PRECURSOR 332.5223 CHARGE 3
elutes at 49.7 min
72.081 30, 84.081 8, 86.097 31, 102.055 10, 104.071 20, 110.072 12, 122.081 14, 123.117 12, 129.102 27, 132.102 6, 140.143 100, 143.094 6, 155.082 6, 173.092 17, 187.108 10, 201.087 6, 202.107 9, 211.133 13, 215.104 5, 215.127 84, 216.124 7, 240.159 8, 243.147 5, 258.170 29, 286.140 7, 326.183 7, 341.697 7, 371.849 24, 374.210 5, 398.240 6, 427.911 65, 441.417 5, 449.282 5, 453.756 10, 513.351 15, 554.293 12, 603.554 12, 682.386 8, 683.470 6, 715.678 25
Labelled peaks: {"y1": 132.102, "y3": 326.183, "y5": 554.293, "y6": 682.386, "y6 2+": 341.697, "y7 2+": 398.240, "b2": 201.087, "y8-H2O 2+": 453.756, "a2": 173.092, "K-NH3 immonium": 84.081, "L/I immonium": 86.097, "E immonium": 102.055, "H immonium": 110.072}
Best match: AEIKDIGHL [99%]
Modifications: none; Molecular formula: C44H74N12O14; Theoretical neutral mass: 994.5447 Da; Matched intensity: 20%; Measured neutral mass: 994.545 Da; Order not shown by the fragments: A1-E2, D5-I6, G7-H8

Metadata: In terms of species, the sample is from Homo sapiens. Conditions of this sample: strain: HMy2.C1R transfected with HLA-B*40:02; material: B lymphoblastoid cells; extract: HLA class I-bound peptides (W6/32 immunoaffinity, acid elution). These peptides were analyzed without prior protease digestion. Peptides were fragmented with HCD and the spectra were recorded on Q Exactive.